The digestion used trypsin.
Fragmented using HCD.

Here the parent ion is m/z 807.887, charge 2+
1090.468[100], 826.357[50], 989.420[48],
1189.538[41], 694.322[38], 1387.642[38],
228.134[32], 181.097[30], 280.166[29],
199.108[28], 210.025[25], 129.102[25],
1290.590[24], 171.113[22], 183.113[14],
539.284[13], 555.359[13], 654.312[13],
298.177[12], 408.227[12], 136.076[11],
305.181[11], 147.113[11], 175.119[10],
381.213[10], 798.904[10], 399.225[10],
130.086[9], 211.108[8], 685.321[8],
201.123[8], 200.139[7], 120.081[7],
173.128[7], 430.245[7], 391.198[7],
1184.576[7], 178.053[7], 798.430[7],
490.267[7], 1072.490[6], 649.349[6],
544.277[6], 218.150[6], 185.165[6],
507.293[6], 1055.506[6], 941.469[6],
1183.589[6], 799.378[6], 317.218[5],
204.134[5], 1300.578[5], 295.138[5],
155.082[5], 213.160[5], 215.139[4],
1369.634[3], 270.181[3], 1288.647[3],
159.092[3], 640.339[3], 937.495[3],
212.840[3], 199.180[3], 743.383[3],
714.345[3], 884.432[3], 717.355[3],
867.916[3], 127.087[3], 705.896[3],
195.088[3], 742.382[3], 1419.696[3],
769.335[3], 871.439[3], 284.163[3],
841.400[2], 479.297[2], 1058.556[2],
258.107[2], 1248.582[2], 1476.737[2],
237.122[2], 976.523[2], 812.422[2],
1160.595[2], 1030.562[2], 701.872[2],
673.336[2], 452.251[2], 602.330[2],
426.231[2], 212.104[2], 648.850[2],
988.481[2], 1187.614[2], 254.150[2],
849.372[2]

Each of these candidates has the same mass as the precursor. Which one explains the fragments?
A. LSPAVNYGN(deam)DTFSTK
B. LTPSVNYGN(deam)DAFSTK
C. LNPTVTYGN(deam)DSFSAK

Candidate C: LNPTVTYGN(deam)DSFSAK. The counts of b and y ions that match are 3 for A, 3 for B and 16 for C.

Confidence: confident
Ion assignments:
120.081  imm F
129.102  y1-H2O
130.086  y1-NH3
136.076  imm Y
147.113  y1
171.113  PT-CO internal
181.097  PT-H2O internal
199.108  PT internal
200.139  a2
201.123  y2-NH3
211.108  b2-NH3
212.104  NP internal
218.150  y2
228.134  b2
280.166  PTV-H2O internal
298.177  PTV internal
305.181  y3
399.225  PTVT internal
408.227  b4-H2O
426.231  b4
452.251  y4
507.293  b5-H2O
539.284  y5
654.312  y6
685.321  y13-H2O(2+)
694.322  y13(2+)
769.335  y7
799.378  prec-NH3(2+)
826.357  y8
989.420  y9
1090.468  y10
1189.538  y11
1290.590  y12
1369.634  y13-H2O
1387.642  y13